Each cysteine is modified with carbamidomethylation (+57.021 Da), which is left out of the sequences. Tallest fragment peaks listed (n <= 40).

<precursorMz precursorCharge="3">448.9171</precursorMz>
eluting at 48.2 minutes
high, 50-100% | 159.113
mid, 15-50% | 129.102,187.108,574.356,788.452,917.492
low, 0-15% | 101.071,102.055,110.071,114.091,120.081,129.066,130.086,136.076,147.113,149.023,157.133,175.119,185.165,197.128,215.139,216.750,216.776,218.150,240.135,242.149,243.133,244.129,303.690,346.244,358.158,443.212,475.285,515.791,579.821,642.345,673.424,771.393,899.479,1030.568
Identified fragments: 147.113 -> y(1), 218.150 -> y(2), 346.244 -> y(3), 475.285 -> y(4), 574.356 -> y(5), 673.424 -> y(6), 788.452 -> y(7), 917.492 -> y(8), 1030.568 -> y(9), 515.791 -> y(9)²⁺, 579.821 -> y(11)²⁺, 187.108 -> b(2), 244.129 -> b(3), 771.393 -> b(8), 129.102 -> y(1)-H2O, 130.086 -> y(1)-NH3, 899.479 -> y(8)-H2O, 159.113 -> a(2), 101.071 -> GA-CO internal, 129.066 -> GA internal, 215.139 -> IE-CO internal, 242.149 -> GAI internal, 243.133 -> IE internal, 358.158 -> IED internal, 443.212 -> EDVV internal, 102.055 -> Imm-E
Possible sequences:
1. SVGAIEDVVEKAK - 99%
Matched intensity: 80%; Backbone bonds with an ion: 11 of 12; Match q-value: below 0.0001; From protein: ATP synthase subunit beta (atpD, P95789); Protein positions: 452-464; Organism: Streptococcus mutans

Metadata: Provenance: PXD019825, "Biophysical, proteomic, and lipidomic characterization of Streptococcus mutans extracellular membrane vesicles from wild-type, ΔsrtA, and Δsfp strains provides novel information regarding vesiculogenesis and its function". Sample source (organism): Streptococcus mutans serotype C. Experimental condition: material: cytoplasmic membrane; medium: Terleckyj defined medium; genotype: wild type. The proteins were cleaved with trypsin. Measured on Q Exactive HF.